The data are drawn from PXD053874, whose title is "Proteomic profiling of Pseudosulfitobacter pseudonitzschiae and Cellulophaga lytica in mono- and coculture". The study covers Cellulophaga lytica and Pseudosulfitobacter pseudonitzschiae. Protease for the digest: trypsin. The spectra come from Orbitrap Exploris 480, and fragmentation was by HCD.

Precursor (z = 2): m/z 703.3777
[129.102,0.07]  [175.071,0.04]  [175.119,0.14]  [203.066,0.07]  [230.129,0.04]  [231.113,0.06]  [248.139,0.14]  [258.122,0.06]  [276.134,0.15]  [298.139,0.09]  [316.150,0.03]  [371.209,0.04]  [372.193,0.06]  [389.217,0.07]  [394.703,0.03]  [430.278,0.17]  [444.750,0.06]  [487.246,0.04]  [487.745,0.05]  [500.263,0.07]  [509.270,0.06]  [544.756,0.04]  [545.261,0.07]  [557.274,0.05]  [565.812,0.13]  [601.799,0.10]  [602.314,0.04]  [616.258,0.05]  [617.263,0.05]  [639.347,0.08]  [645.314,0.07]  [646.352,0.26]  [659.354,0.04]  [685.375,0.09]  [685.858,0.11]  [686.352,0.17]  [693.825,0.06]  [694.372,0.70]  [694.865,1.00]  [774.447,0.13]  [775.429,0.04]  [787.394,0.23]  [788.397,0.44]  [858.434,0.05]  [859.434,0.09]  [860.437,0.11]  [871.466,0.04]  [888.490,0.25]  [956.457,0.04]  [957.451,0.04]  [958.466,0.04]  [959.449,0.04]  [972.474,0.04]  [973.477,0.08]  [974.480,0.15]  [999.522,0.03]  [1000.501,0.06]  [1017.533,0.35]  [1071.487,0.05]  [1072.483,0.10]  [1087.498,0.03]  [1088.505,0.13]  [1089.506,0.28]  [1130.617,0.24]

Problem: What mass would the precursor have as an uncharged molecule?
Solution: From (m/z − 1.00728) × 2 we get 1404.741 Da.

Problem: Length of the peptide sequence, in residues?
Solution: Peptide length = 12 residues.

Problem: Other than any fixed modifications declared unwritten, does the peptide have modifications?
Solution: No.

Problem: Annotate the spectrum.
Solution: y(1) 175.119, a(2) 248.139, b(2)-H2O 258.122, b(2) 276.134, b(3)-H2O 371.209, b(3)-NH3 372.193, b(3) 389.217, y(4) 430.278, y(8)^2 444.750, y(9)-H2O^2 500.263, y(9)^2 509.270, y(10)^2 565.812, y(11)^2 639.347, y(6) 646.352, p-H2O^2 694.372, p-NH3^2 694.865, y(7) 774.447, y(8)-NH3 871.466, y(8) 888.490, b(8)-H2O 958.466, b(8)-NH3 959.449, y(9)-H2O 999.522, y(9)-NH3 1000.501, y(9) 1017.533, y(10) 1130.617

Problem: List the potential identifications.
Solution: QFIENKTDAAIR
Confidence: firm, 99%
Alternative assignments: none in contention

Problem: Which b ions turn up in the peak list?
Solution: b2 and b3.

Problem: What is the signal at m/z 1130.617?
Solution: m/z: 1130.617 | Ion: y(10) | Description: the last 10 residues (IENKTDAAIR), charge 1+

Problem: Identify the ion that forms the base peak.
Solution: m/z 694.865 is labelled p-NH3^2, which refers to the whole peptide after loss of ammonia.

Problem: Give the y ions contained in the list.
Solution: y1, y4, y6, y7, y8, y9, y10 and y11.